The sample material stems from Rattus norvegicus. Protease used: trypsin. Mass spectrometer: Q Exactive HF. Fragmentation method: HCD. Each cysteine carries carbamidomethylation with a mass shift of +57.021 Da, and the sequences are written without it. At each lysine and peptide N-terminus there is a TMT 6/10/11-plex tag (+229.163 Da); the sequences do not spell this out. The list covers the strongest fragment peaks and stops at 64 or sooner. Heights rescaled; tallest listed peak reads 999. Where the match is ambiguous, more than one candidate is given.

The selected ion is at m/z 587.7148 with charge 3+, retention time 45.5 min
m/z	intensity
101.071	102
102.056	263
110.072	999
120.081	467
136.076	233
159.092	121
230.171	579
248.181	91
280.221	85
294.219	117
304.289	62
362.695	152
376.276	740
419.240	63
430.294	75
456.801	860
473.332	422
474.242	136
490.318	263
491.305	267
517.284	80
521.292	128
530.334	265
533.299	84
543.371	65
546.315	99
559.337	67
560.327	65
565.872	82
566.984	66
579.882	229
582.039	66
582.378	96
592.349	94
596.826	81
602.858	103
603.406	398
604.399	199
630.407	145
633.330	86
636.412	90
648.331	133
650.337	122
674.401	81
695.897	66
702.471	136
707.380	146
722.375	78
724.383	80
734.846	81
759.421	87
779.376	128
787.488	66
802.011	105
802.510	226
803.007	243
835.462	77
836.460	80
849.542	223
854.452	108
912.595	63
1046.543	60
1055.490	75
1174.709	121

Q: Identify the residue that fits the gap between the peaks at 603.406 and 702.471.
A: Between the peaks lies a gap of 99.065, matching valine (V), for which the residue mass is 99.068.

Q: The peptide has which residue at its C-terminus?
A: It is lysine (K).

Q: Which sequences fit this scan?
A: KPIDFVLNK
Certainty: confident, 99%
Also possible: n/a

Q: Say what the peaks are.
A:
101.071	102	?
102.056	263	?
110.072	999	?
120.081	467	immonium F
136.076	233	?
159.092	121	?
230.171	579	cleaved tag
248.181	91	?
280.221	85	?
294.219	117	b1 2+
304.289	62	?
362.695	152	?
376.276	740	y1
419.240	63	?
430.294	75	?
456.801	860	b4 2+
473.332	422	?
474.242	136	?
490.318	263	y2
491.305	267	?
517.284	80	?
521.292	128	?
530.334	265	b5 2+
533.299	84	?
543.371	65	?
546.315	99	?
559.337	67	?
560.327	65	?
565.872	82	?
566.984	66	?
579.882	229	?
582.039	66	precursor-NH3 3+
582.378	96	precursor-NH3 3+ isotope
592.349	94	?
596.826	81	?
602.858	103	?
603.406	398	y3
604.399	199	?
630.407	145	?
633.330	86	?
636.412	90	b7 2+
648.331	133	?
650.337	122	?
674.401	81	?
695.897	66	?
702.471	136	y4
707.380	146	?
722.375	78	?
724.383	80	?
734.846	81	?
759.421	87	?
779.376	128	?
787.488	66	?
802.011	105	?
802.510	226	?
803.007	243	?
835.462	77	?
836.460	80	?
849.542	223	y5
854.452	108	?
912.595	63	b4
1046.543	60	?
1055.490	75	?
1174.709	121	y8

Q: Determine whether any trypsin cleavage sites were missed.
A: No.

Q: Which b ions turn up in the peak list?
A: b1, b4, b5 and b7.

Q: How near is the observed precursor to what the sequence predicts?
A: Against the calculated m/z of 587.7129, the error is +3.2 ppm.

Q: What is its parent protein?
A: Zinc finger protein 800 (Zfp800, A0A0G2JY61), residues 563 to 571.